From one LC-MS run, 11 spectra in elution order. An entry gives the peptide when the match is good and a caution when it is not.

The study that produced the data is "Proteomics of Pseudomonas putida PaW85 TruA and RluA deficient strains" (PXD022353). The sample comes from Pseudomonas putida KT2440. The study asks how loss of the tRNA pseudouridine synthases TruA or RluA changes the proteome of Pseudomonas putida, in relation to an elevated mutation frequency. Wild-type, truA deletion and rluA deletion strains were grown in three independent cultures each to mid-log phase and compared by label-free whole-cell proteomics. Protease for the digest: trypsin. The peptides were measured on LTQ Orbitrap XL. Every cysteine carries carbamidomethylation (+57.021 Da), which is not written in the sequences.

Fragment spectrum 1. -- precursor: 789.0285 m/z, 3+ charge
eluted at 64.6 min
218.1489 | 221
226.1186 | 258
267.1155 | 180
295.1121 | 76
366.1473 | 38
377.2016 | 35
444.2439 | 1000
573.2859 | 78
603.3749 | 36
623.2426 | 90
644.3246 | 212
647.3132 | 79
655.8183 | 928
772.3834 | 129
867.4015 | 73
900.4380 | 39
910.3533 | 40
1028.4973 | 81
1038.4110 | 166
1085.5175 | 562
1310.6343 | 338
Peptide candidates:
1. M[Oxidation]YAEQSAEQPQGGAQQAEPEAK as its M+1 isotope (prob. 85%)
Theoretical neutral mass: 2363.0336 Da
Backbone bonds with an ion: 9 of 21
Species: Pseudomonas putida
Peak annotations: y2 218.1489; internal QP 226.1186; y4 444.2439; y5 573.2859; y6 644.3246; y13++ 655.8183; y7 772.3834; y8 900.4380; y10 1028.4973; y11 1085.5175; y13 1310.6343

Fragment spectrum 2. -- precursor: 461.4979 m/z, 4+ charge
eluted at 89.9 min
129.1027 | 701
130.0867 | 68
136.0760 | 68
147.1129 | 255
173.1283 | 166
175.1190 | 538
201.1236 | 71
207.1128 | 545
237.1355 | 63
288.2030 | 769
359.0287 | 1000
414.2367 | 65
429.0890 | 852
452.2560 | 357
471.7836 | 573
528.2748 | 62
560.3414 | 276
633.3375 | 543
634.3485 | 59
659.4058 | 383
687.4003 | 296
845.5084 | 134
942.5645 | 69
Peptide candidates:
1. QITANAGDEPSVVADKVK as its M+1 isotope (prob. 90%)
Theoretical neutral mass: 1840.9531 Da
Backbone bonds with an ion: 7 of 17
Species: Pseudomonas putida
Peak annotations: y1-H2O 129.1027; y1-NH3 130.0867; y1 147.1129; b4 414.2367; y9++ 471.7836; b5 528.2748; y5 560.3414; y6 659.4058; y8 845.5084; y9 942.5645

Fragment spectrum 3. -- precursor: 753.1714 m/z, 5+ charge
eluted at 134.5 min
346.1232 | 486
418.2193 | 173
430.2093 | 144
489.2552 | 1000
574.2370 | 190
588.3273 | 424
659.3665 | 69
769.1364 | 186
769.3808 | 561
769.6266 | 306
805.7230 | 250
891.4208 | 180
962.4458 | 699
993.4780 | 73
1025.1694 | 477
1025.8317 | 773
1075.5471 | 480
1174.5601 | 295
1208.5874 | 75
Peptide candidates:
1. LDTDEIPSDADLRPGAACKPVQHVAAGSNDAVAGWR as its M+2 isotope (prob. 60%)
Peak annotations: internal TDE 346.1232; y3 418.2193; y4 489.2552; b5 574.2370; y5 588.3273; y6 659.3665; y30+++ 1025.1694; y12 1174.5601

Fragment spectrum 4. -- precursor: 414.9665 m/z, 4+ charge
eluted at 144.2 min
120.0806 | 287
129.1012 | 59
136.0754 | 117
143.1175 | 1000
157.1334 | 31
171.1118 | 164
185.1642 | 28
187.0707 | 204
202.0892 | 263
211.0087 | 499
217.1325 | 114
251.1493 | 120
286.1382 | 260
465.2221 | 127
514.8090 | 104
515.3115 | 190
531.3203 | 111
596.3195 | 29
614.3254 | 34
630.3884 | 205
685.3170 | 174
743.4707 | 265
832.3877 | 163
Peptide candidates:
1. LHLSYLPFGQGHMR as its M+1 isotope (prob. 90%)
Theoretical neutral mass: 1654.8402 Da
Backbone bonds with an ion: 5 of 13
Species: Pseudomonas putida
Peak annotations: imm(F) 120.0806; imm(Y) 136.0754; b4-H2O++ 217.1325; b2 251.1493; y8++ 465.2221; b5-H2O 596.3195; b5 614.3254; y6 685.3170; y7 832.3877

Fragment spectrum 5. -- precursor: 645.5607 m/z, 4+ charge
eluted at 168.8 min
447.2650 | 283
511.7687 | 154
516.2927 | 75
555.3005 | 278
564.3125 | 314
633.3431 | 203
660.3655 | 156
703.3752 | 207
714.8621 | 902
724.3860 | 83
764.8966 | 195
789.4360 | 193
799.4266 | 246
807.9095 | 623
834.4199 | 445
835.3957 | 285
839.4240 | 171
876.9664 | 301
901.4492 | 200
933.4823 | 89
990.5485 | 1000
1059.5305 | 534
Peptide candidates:
1. YGHYSVAGESVWDHPFLWGSKR as its M+1 isotope (prob. 90%)
Theoretical neutral mass: 2577.2189 Da
Backbone bonds with an ion: 6 of 21
Peak annotations: y4 447.2650; y9-H2O++ 555.3005; y9++ 564.3125; y5 633.3431; y11++ 714.8621; y13++ 807.9095; y8 990.5485

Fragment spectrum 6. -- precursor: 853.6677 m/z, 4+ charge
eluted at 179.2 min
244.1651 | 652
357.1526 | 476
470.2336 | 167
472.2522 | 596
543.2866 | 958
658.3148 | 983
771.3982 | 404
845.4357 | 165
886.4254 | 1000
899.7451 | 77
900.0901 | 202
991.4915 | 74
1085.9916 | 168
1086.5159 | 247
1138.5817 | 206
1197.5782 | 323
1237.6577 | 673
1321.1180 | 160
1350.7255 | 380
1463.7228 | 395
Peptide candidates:
1. AVTQLFDQLHDHSLHPAAPDMSIDLDAPAER as its M+1 isotope (prob. 55%)
Peak annotations: a3 244.1651; y4 472.2522; y5 543.2866; y6 658.3148; y7 771.3982; y8 886.4254; b18++ 991.4915

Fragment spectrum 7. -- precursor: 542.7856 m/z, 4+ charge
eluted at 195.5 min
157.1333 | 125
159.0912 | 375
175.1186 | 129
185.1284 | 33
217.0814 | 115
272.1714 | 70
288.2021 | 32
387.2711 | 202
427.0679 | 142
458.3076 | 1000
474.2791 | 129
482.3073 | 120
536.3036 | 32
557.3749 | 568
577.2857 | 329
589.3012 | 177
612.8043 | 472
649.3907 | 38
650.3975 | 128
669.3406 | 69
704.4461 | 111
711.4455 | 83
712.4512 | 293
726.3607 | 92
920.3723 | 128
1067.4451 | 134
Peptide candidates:
1. YGGLGALAGAIAGAAIDHDNRGK (prob. 80%)
2. YGGLGALAGAIAGAAIDHN[Deamidated]NRGK (prob. 5%)
The fragments do not clearly separate these candidates.
Peak annotations for the first candidate: y4 474.2791; y11++ 577.2857; y5 589.3012; y12++ 612.8043; y13++ 669.3406; y6 726.3607

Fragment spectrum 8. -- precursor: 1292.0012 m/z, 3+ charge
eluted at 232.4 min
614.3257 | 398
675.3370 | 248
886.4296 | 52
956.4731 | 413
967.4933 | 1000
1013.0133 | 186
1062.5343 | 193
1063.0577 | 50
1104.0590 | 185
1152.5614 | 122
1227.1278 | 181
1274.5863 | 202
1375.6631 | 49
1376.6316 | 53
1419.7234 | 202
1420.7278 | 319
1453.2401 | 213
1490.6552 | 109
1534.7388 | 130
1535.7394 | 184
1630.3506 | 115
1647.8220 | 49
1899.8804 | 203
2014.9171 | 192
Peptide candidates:
1. VREDLGMVHLATGTAMIDLVTLDGPLGQPGGAAPGVEGR as its M+3 isotope (prob. 55%)
Peak annotations: y6 614.3257; y11 967.4933; b21-NH3++ 1104.0590; y13 1152.5614; y16 1419.7234; y16 isotope 1420.7278; y17 1534.7388; y17 isotope 1535.7394; y18 1647.8220

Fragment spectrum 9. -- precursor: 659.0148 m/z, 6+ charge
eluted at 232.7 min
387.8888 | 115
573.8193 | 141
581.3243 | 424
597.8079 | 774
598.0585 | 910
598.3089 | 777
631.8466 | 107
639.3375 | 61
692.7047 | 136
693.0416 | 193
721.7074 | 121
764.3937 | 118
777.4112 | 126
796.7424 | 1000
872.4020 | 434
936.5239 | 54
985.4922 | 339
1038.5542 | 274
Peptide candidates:
1. IAHGMFSGALISAAVACTLPGPGTIYLGQQMSFQKPVK as its M+2 isotope (prob. 60%)
Peak annotations: y11++ 639.3375; y19+++ 692.7047; y19+++ isotope 693.0416; y13++ 777.4112; b9 872.4020; b10 985.4922; y19++ 1038.5542

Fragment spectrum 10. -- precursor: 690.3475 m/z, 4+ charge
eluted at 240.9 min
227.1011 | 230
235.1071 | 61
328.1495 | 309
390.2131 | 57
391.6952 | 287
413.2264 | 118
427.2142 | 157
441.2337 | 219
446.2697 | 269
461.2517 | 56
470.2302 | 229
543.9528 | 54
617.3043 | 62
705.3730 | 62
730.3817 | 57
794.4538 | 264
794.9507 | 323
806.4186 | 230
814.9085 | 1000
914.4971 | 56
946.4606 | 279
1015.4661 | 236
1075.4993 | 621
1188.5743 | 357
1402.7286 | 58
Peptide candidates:
1. APMISVNCAAIPETLIESELFGHEK as its M+2 isotope (prob. 90%)
Theoretical neutral mass: 2755.3561 Da
Backbone bonds with an ion: 10 of 24
Species: Pseudomonas putida
Peak annotations: internal PE 227.1011; internal PET 328.1495; b4 413.2264; internal IPET 441.2337; y4 470.2302; y5 617.3043; y6 730.3817; y14++ 814.9085; y8 946.4606; b10 1015.4661; y9 1075.4993; y10 1188.5743; y12 1402.7286

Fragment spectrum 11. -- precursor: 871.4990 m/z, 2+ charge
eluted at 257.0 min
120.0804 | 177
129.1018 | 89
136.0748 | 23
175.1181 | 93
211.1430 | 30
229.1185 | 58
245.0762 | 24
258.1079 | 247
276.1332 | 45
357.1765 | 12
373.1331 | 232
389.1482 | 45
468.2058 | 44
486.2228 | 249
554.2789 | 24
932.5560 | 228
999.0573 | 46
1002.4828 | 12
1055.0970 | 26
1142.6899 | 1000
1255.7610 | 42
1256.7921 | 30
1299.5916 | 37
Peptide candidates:
1. IDEGALPLPLFISSIR as its M+1 isotope (prob. 85%)
Theoretical neutral mass: 1739.9822 Da
Backbone bonds with an ion: 5 of 15
Species: Pseudomonas putida
Peak annotations: imm(F) 120.0804; y1 175.1181; internal LP 211.1430; b2 229.1185; internal DE 245.0762; internal EGA 258.1079; internal DEGA 373.1331; b5-H2O 468.2058; b5 486.2228; y8 932.5560; y10 1142.6899; y11 1255.7610